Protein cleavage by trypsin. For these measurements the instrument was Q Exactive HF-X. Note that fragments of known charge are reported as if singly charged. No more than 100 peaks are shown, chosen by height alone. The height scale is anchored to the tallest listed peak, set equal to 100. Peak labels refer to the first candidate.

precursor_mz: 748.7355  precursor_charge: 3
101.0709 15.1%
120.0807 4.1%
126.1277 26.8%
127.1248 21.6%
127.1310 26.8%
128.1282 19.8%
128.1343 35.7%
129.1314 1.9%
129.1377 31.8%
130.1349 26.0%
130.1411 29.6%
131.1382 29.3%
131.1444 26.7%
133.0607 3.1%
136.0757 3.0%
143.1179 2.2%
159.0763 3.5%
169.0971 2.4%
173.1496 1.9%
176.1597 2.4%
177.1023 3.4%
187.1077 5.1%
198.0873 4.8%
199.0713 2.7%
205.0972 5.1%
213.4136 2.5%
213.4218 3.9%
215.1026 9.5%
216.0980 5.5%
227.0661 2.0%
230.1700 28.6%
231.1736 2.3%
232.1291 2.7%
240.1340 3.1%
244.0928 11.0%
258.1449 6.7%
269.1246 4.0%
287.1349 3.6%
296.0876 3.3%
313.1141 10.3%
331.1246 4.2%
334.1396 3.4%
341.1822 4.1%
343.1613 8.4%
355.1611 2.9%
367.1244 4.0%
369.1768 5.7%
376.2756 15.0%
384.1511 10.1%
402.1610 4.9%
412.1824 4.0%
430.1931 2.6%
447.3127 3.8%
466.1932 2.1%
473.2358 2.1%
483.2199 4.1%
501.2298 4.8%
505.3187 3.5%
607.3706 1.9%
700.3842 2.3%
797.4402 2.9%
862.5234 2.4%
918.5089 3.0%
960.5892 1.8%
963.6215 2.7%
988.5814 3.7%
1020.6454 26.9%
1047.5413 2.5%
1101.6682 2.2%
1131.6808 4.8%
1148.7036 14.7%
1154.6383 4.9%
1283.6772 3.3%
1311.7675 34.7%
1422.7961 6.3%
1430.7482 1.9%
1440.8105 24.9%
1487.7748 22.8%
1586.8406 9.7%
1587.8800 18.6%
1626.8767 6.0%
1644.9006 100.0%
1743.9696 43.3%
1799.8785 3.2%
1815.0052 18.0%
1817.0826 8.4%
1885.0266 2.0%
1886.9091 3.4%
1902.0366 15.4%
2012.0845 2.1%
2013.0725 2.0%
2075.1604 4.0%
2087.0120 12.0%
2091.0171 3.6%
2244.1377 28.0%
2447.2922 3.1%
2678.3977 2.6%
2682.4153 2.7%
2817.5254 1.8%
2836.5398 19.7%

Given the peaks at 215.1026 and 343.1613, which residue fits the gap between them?
Gap 128.0587: glutamine (Q), residue mass 128.0586.

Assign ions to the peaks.
y1 +K[TMT6plex] at 376.2756; y2 +E at 505.3187; y4 +K[TMT6plex]T at 963.6215; y5 +G at 1020.6454; y6 +Q at 1148.7036; y7 +Y at 1311.7675; y8 +E at 1440.8105; y9 +F at 1587.8800; y10 +G at 1644.9006; y11 +V at 1743.9696; y12 +A at 1815.0052; y13 +S at 1902.0366; b2 +VD at 215.1026; b3 +Q at 343.1613; b4 +S at 430.1931; b5 +A at 501.2298; y6-NH3 at 1131.6808; y8-H2O at 1422.7961; y10-H2O at 1626.8767; y13-NH3 at 1885.0266; y14-H2O at 2012.0845; b4-H2O at 412.1824; b5-H2O at 483.2199; a2 at 187.1077; a5 at 473.2358; int SA at 159.0763; int GF-CO at 177.1023; int QS-H2O at 198.0873; int GF at 205.0972; int QS at 216.0980; int SAV-H2O at 240.1340; int DQ at 244.0928; int SAV at 258.1449; int QSA-H2O at 269.1246; int QSA at 287.1349; int DQS-H2O at 313.1141; int DQS at 331.1246; int GFE at 334.1396; int DQSA at 402.1610; Imm-Q at 101.0709; Imm-F at 120.0807; Imm-Y at 136.0757; whole tag at 230.1700; reporter at 126.1277; reporter at 127.1248; reporter at 127.1310; reporter at 128.1282; reporter at 128.1343; reporter at 129.1314; reporter at 129.1377; reporter at 130.1349; reporter at 130.1411; reporter at 131.1382; reporter at 131.1444; whole tag M+1 at 231.1736; y14-H2O M+1 at 2013.0725

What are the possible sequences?
VDQSAVGFEYQGK[TMT6plex]TEK[TMT6plex] 99%

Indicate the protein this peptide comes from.
Src substrate cortactin (CTTN, Q14247), residues 132 to 147.

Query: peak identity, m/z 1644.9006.
m/z 1644.9006 corresponds to y10, i.e. the last 10 residues (GFEYQGKTEK), charge 1+.

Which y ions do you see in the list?
y1, y2, y4, y5, y6, y7, y8, y9, y10, y11, y12 and y13.